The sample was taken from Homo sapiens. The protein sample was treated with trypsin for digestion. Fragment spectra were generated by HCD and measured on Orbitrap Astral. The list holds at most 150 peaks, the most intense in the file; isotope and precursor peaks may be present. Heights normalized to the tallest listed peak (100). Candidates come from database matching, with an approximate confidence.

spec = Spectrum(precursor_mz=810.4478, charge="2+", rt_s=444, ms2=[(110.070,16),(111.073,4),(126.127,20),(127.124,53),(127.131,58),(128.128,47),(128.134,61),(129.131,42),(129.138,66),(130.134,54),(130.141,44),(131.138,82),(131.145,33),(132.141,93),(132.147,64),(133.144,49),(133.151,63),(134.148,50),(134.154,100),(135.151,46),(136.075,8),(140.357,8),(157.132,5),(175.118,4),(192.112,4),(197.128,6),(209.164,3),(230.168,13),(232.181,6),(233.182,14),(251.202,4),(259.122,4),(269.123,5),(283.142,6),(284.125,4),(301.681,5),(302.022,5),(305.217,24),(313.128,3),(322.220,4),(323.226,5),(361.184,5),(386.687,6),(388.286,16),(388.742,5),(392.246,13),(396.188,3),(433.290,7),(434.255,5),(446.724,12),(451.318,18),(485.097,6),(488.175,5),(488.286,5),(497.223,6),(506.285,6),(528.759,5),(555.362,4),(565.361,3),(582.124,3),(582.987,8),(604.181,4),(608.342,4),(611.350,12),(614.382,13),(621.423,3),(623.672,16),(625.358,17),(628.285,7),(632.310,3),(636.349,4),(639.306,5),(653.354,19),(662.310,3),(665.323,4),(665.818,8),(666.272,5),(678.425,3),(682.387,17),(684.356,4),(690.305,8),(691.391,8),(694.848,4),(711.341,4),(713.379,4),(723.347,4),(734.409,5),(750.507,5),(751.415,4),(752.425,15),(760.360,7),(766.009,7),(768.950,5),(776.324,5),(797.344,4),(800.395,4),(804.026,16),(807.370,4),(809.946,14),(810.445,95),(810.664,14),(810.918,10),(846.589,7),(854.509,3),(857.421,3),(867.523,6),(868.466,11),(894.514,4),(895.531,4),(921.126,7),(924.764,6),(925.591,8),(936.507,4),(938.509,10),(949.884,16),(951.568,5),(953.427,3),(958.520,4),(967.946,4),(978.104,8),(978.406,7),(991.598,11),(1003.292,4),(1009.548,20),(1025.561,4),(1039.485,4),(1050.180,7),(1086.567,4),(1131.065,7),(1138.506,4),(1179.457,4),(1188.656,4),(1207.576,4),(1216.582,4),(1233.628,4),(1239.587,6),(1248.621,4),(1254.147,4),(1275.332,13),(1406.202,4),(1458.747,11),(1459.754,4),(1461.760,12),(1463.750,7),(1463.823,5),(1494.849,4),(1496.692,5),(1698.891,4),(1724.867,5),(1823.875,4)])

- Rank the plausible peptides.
  [TMTpro]-SGGFVWAC[Carbamidomethyl]K[TMTpro] [high, 99%]

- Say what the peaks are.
  134.154: reporter ion, 810.445: precursor 2+, 132.141: reporter ion, 131.138: reporter ion, 129.138: reporter ion, 132.147: reporter ion, 133.151: reporter ion, 128.134: reporter ion, 127.131: reporter ion, 130.134: reporter ion, 127.124: reporter ion, 134.148: reporter ion, 133.144: reporter ion, 128.128: reporter ion, 135.151: reporter ion, 130.141: reporter ion, 129.131: reporter ion, 131.145: reporter ion, 305.217: tag ion, 126.127: reporter ion, 1009.548: b(7), 653.354: b(4), 451.318: y(1), 682.387: y(3), 625.358: a(4), 752.425: b(5), 392.246: b(1), 611.350: y(2), 868.466: y(4), 938.509: b(6), 506.285: b(3), 734.409: b(5)-H2O

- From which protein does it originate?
  Isocitrate dehydrogenase [NADP], mitochondrial (IDH2, P48735), residues 301 to 309.

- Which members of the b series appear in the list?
  b1, b3, b4, b5, b6 and b7.